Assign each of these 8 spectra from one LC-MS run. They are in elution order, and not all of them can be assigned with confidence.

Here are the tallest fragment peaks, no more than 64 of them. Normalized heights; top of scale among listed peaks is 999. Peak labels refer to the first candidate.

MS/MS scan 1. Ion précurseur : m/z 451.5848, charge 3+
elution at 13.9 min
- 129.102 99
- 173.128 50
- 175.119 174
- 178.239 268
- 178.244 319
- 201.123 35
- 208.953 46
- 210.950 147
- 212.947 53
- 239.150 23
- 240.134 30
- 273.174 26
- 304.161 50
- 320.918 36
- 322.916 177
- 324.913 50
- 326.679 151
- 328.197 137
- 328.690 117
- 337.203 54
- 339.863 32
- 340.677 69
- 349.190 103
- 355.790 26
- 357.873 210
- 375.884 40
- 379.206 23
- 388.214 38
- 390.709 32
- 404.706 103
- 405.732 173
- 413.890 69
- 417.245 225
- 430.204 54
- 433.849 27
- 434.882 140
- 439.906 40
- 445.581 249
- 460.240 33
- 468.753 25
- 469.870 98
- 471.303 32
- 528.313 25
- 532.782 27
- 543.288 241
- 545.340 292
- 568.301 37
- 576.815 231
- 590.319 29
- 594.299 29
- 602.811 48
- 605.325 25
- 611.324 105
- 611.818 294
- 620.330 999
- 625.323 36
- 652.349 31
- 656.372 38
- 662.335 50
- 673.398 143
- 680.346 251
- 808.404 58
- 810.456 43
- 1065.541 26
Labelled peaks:
  175.119 y1 +R
  304.161 y2 +E
  417.245 y3 +L
  545.340 y4 +K
  273.174 y4 2+
  673.398 y5 +Q
  337.203 y5 2+
  810.456 y6 +H
  405.732 y6 2+
  576.815 y9 2+ +ARD
  620.330 y10 2+ +S
  413.890 y10 3+
  201.123 b2 +LS
  543.288 b5 +ARD
  680.346 b6 +H
  340.677 b6 2+
  808.404 b7 +Q
  404.706 b7 2+
  468.753 b8 2+ +K
  528.313 y4-NH3
  656.372 y5-NH3
  328.197 y5-H2O 2+
  328.690 y5-NH3 2+
  532.782 y8-NH3 2+
  568.301 y9-NH3 2+
  611.324 y10-H2O 2+
  611.818 y10-NH3 2+
  662.335 b6-H2O
  460.240 b8-NH3 2+
  173.128 a2
  652.349 a6
  445.581 p-H2O 3+
  430.204 int(SARD)
Top candidate: LSARDHQKLER (very high)

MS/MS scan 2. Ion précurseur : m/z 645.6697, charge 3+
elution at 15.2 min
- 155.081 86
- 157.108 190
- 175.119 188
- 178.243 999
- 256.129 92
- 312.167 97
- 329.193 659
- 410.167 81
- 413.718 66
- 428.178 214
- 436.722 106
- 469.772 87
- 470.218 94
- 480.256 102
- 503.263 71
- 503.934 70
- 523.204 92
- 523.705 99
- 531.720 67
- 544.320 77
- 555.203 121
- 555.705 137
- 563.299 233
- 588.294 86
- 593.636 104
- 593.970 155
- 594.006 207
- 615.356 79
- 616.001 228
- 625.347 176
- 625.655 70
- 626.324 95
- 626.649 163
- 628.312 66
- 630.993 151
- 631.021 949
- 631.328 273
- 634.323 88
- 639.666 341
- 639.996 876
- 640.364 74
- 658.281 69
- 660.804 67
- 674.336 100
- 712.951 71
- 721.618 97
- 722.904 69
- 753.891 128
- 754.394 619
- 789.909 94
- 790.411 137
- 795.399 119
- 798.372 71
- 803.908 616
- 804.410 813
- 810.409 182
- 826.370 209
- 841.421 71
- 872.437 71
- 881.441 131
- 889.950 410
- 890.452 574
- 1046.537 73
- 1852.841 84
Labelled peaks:
  175.119 y1 +R
  329.193 y3 +PG
  810.409 y8
  841.421 y16 2+
  889.950 y17 2+ +P
  593.636 y17 3+
  480.256 b4
  674.336 b6 +GH
  872.437 b8 +PT
  436.722 b8 2+
  563.299 b10 2+ +PR
  803.908 b15 2+
  157.108 y1-H2O
  312.167 y3-NH3
  1046.537 y10-NH3
  881.441 y17-NH3 2+
  795.399 b15-NH3 2+
  639.666 p-H2O 3+
  639.996 p-NH3 3+
  256.129 int(PAS)
  593.970 y17 3+ 13C
  804.410 b15 2+ 13C
  890.452 y17 2+ 13C
Top candidate: RPPEGHPTPRPASPEPGR (high)

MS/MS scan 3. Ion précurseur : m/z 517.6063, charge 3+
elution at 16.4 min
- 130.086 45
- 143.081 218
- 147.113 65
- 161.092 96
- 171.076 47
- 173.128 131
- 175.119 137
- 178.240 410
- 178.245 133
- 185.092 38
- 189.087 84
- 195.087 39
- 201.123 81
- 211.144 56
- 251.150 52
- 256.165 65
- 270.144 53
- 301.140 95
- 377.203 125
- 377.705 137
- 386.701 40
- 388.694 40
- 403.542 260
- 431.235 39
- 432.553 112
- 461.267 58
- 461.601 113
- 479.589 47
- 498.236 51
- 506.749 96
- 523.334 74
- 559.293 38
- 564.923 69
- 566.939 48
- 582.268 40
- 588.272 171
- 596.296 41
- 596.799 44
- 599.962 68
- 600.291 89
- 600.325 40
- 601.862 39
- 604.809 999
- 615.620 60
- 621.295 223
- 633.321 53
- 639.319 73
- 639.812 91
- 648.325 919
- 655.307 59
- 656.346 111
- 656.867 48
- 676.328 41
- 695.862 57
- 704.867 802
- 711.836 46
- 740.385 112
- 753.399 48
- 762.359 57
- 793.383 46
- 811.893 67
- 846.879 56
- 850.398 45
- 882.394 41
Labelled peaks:
  175.119 y1 +R
  506.749 y8 2+
  604.809 y10 2+ +PV
  648.325 y11 2+ +S
  432.553 y11 3+
  704.867 y12 2+ +L
  740.385 y13 2+ +A
  143.081 b2 +AA
  256.165 b3 +L
  600.325 y5-H2O
  498.236 y8-NH3 2+
  596.296 y10-NH3 2+
  639.319 y11-H2O 2+
  639.812 y11-NH3 2+
  695.862 y12-H2O 2+
  173.128 int(LS-CO)
  185.092 int(SP)
  201.123 int(LS)
  596.799 y10-NH3 2+ 13C
Top candidate: AALSPVQEHETGRR (high)

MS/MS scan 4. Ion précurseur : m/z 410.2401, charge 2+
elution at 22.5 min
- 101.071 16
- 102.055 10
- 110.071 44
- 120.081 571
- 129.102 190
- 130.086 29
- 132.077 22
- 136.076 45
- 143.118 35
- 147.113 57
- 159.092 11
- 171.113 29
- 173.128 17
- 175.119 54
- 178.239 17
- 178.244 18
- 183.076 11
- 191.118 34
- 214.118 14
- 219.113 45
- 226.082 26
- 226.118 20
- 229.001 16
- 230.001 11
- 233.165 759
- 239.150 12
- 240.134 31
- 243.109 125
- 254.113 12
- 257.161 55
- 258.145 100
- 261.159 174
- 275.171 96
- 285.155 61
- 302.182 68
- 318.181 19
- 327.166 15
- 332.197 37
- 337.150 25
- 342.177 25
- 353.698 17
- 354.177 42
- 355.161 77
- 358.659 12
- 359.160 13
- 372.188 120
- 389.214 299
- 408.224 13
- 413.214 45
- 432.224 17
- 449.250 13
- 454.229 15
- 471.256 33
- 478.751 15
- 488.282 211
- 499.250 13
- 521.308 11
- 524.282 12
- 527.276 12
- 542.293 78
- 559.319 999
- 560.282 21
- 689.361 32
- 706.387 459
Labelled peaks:
  147.113 y1 +K
  275.171 y2 +Q
  389.214 y3 +N
  488.282 y4 +V
  559.319 y5 +A
  706.387 y6 +F
  353.698 y6 2+
  261.159 b2 +LF
  332.197 b3 +A
  129.102 y1-H2O
  130.086 y1-NH3
  257.161 y2-H2O
  258.145 y2-NH3
  372.188 y3-NH3
  471.256 y4-NH3
  542.293 y5-NH3
  689.361 y6-NH3
  233.165 a2
  143.118 int(AV-CO)
  171.113 int(AV)
  191.118 int(FA-CO)
  214.118 int(VN)
  219.113 int(FA)
  243.109 int(NQ)
  285.155 int(AVN)
  318.181 int(FAV)
  342.177 int(VNQ)
  413.214 int(AVNQ)
  432.224 int(FAVN)
  101.071 Q immonium
  120.081 F immonium
Top candidate: LFAVNQK (very high)

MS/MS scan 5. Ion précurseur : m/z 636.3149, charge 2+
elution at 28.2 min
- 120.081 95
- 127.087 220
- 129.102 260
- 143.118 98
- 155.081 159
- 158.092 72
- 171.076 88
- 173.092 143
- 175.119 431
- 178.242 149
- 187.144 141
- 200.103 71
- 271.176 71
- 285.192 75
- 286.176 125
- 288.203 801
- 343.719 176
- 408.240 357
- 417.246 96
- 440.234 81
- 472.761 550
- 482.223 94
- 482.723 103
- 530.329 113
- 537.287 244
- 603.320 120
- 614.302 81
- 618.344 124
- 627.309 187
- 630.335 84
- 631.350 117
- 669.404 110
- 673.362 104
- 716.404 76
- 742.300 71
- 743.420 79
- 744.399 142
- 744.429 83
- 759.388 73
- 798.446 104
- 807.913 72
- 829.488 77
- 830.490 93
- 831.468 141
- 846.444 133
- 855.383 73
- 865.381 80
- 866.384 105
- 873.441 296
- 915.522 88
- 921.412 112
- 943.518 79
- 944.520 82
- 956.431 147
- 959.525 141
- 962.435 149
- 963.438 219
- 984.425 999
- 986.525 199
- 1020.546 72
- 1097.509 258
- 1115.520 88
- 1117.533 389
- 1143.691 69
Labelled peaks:
  175.119 y1 +R
  288.203 y2 +L
  417.246 y3 +E
  530.329 y4 +L
  343.719 y5 2+ +R
  408.240 y6 2+ +E
  944.520 y7 +E
  472.761 y7 2+
  742.300 b6
  855.383 b7 +L
  984.425 b8 +E
  1097.509 b9 +L
  158.092 y1-NH3
  271.176 y2-NH3
  669.404 y5-NH3
  798.446 y6-NH3
  956.431 a8
  627.309 p-H2O 2+
Top candidate: [-17.0265]-QTDEERLELR (very high)

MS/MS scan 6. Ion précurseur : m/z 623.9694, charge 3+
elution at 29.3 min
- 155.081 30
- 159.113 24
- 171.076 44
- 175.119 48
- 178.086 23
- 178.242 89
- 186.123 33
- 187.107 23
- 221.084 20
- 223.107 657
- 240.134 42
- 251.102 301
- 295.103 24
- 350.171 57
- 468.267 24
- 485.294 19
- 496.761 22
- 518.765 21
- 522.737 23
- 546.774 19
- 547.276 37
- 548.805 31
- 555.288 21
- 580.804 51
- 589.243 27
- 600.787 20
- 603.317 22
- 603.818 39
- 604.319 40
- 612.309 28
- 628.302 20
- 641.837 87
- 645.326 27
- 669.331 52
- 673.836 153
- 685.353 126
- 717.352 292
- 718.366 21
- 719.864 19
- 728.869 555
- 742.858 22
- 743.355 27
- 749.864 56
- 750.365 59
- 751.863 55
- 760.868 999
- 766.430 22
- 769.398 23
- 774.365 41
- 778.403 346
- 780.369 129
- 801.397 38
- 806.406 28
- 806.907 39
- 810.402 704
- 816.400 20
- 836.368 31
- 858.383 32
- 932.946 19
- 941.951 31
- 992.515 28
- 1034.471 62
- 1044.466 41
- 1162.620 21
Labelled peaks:
  175.119 y1 +R
  485.294 y4 +PGR
  580.804 y11 2+
  645.326 y12 2+ +E
  673.836 y13 2+ +G
  717.352 y14 2+ +S
  760.868 y15 2+ +S
  810.402 y16 2+ +V
  251.102 b2 +SY
  350.171 b3 +V
  468.267 y4-NH3
  766.430 y8-NH3
  548.805 y11-CH4SO 2+
  641.837 y13-CH4SO 2+
  685.353 y14-CH4SO 2+
  728.869 y15-CH4SO 2+
  751.863 y15-H2O 2+
  778.403 y16-CH4SO 2+
  801.397 y16-H2O 2+
  223.107 a2
  155.081 int(PG)
  159.113 int(VS-CO)
  187.107 int(VS)
Top candidate: SYVSSGEMM[+15.9949]VGGLAPGRR (low); or SYVSSGEM[+15.9949]MVGGLAPGRR (very low)
The doubt is over which residue is modified.

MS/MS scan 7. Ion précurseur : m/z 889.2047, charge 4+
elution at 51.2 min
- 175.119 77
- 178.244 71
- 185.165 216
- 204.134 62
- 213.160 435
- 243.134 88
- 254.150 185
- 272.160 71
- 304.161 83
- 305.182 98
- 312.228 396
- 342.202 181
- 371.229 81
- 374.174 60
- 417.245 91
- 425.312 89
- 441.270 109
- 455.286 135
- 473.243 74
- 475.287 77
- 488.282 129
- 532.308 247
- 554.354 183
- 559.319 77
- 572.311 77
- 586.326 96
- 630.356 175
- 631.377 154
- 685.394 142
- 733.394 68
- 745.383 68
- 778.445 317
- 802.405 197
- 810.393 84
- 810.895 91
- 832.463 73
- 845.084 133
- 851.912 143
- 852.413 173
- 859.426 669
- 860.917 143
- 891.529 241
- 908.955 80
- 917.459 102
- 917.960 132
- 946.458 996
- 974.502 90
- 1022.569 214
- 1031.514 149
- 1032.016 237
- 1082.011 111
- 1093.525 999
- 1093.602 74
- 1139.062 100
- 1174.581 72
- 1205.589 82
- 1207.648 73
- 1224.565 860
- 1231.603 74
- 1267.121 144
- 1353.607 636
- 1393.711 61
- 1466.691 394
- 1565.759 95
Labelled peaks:
  204.134 y2 +GK
  305.182 y3 +T
  475.287 y5 +GL
  532.308 y6 +G
  631.377 y7 +V
  778.445 y8 +F
  891.529 y9 +L
  1022.569 y10 +M
  1093.602 y11 +A
  1207.648 y12 +N
  1393.711 y14 +DA
  272.160 b3 +ASI
  371.229 b4 +V
  1205.589 b12
  810.393 b16 2+
  860.917 b17 2+ +T
  917.459 b18 2+ +I
  1031.514 b20 2+ +LD
  254.150 b3-H2O
  851.912 b17-H2O 2+
  342.202 int(ILD)
  441.270 int(ILDV)
  810.895 b16 2+ 13C
  852.413 b17-H2O 2+ 13C
  917.960 b18 2+ 13C
  1032.016 b20 2+ 13C
Top candidate: ASIVPSTHHSTSPPGYTILDVDANAMLFVGGLTGK (very high)

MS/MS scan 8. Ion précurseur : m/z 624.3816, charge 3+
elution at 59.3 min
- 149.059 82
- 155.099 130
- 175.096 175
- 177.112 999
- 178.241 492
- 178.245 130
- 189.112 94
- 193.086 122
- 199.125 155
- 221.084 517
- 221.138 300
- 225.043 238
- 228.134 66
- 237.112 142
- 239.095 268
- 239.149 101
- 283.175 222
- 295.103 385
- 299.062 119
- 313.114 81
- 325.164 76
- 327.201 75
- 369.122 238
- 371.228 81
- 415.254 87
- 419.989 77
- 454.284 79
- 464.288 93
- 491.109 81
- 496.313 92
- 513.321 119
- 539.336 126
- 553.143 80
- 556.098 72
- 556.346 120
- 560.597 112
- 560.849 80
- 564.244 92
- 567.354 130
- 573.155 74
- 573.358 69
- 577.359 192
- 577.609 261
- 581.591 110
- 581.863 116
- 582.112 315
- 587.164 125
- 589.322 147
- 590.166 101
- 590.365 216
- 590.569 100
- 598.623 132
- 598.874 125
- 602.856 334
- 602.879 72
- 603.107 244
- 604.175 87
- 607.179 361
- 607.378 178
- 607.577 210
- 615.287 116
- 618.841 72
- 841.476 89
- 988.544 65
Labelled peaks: no assignments
Top candidate: not identified

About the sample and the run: This one is from Homo sapiens. The study asks whether post-translational modifications of soluble and aggregated tau distinguish Alzheimer's disease, 4R-tauopathies and 3R-tauopathies. Post mortem cortex from Alzheimer's disease, corticobasal degeneration, Pick's disease, frontotemporal lobar degeneration and non-demented control donors was split into sarkosyl-soluble and sarkosyl-insoluble fractions. These were analysed by untargeted and targeted LC-MS/MS. The sample: material: post mortem brain cortex. Proteins were cut into peptides with trypsin. Acquisition: HCD on Orbitrap Fusion Lumos.